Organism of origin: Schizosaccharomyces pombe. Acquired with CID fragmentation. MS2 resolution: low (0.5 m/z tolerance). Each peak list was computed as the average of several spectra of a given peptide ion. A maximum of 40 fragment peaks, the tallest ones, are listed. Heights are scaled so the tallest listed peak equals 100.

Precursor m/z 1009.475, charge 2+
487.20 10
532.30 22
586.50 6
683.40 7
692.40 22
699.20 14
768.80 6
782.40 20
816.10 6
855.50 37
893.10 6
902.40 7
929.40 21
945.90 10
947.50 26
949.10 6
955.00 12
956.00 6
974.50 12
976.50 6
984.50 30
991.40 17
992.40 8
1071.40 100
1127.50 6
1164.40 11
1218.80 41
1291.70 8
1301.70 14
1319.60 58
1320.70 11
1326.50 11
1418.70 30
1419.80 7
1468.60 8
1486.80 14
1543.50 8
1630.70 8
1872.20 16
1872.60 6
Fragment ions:
* 487.20 = b4
* 532.30 = y5
* 692.40 = y6
* 699.20 = b6
* 782.40 = b7-H2O
* 855.50 = y7
* 929.40 = b8-H2O
* 947.50 = b8
* 984.50 = y8
* 1071.40 = y9
* 1218.80 = y10
* 1301.70 = y11-H2O
* 1319.60 = y11
* 1320.70 = y11 M+1
* 1326.50 = b11
* 1418.70 = y12
* 1419.80 = y12 M+1
* 1468.60 = b12-H2O
* 1486.80 = b12
* 1543.50 = b13
* 1630.70 = b14
Candidates: {"IDEEIVTFSEYC[Carbamidomethyl]GSLQK": "99%"}
Formula: C88H136N20O32S
Theoretical neutral mass: 2016.9350 Da
Explained intensity: 76%
Source protein: Structural maintenance of chromosomes protein 1 (psm1, O94383)
Position in protein: 117-133
Order not shown by the fragments: I1-E4, L15-K17